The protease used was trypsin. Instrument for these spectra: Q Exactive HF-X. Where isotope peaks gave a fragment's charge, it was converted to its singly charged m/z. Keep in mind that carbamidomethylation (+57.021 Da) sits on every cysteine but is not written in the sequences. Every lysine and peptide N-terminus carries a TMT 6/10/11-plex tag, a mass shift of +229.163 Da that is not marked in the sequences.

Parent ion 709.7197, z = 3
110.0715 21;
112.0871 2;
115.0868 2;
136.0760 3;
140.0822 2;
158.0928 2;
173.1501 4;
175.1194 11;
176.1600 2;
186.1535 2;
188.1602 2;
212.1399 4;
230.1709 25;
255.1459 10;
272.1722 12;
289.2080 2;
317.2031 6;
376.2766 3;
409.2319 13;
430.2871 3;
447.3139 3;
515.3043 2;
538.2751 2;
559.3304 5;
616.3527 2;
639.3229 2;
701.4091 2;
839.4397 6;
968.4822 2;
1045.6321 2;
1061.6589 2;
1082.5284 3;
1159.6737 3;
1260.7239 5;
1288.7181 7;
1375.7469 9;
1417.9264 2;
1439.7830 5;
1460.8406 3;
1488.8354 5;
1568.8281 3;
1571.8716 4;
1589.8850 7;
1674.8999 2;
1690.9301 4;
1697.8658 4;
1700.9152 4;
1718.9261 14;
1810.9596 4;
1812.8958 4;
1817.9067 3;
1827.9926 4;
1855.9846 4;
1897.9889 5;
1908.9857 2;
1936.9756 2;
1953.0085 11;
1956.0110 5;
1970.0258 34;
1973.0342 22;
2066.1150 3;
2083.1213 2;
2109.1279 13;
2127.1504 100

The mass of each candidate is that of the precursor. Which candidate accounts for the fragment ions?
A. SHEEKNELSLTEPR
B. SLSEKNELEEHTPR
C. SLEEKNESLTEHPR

Answer: C, SLEEKNESLTEHPR. Matched b and y fragment ions: 6 for A, 11 for B and 23 for C.

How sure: 0.99
Interpreted peaks: parent (2127.1504), cleaved tag (230.1709), imm(H) (110.0715), b11 (1718.9261), y3 (409.2319), y2 (272.1722), y1 (175.1194), y2-NH3 (255.1459), b8 (1375.7469), b10 (1589.8850), b7 (1288.7181), b1 (317.2031), y7 (839.4397), b3 (559.3304), b9 (1488.8354), a7 (1260.7239), y10 (1439.7830), y12 (1697.8658), b12 (1855.9846), b10-H2O (1571.8716), b11-H2O (1700.9152), a11 (1690.9301), a12 (1827.9926), y13 (1810.9596), y11 (1568.8281), y9 (1082.5284), b6 (1159.6737), b2 (430.2871), a9 (1460.8406), b5 (1045.6321), y5 (639.3229), y1-NH3 (158.0928), imm(R-NH3) (112.0871), a1 (289.2080), y8 (968.4822), int EEK (616.3527), y4 (538.2751)